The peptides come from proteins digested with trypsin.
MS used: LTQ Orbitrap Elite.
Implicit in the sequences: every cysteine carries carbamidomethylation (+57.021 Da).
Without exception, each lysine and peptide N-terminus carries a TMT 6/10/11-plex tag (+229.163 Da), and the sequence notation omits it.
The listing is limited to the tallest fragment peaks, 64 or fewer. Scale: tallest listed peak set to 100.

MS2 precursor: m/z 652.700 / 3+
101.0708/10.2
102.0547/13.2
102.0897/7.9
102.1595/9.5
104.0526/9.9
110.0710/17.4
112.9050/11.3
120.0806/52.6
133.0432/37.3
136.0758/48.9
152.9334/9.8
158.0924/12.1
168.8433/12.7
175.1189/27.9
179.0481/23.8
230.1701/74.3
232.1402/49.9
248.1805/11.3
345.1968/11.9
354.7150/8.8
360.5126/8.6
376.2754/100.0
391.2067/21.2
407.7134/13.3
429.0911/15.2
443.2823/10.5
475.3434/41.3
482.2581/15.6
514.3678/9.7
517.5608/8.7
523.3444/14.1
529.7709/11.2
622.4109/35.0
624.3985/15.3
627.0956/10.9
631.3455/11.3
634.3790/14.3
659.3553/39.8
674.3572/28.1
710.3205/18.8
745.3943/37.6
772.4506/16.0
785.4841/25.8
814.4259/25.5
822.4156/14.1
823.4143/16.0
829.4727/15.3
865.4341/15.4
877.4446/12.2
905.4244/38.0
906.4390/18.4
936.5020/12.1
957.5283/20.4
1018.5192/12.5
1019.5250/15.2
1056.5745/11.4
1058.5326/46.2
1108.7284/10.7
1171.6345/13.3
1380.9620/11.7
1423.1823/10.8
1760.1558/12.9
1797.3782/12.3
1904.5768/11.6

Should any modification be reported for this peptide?
None.

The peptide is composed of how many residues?
Its length is 13 residues.

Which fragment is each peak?
120.0806 = immonium F | 136.0758 = immonium Y | 230.1701 = tag ion | 376.2754 = y1 | 443.2823 = b2 | 475.3434 = y2 | 622.4109 = y3 | 659.3553 = b4 | 772.4506 = b5 | 785.4841 = y4 | 814.4259 = y12^2+ | 829.4727 = b6 | 1058.5326 = b8 | 1171.6345 = b9

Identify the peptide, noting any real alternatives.
VNTDLGNDLYFVK - 99%

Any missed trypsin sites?
No.

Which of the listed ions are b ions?
b2, b4, b5, b6, b8 and b9.

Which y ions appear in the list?
y1, y2, y3, y4 and y12.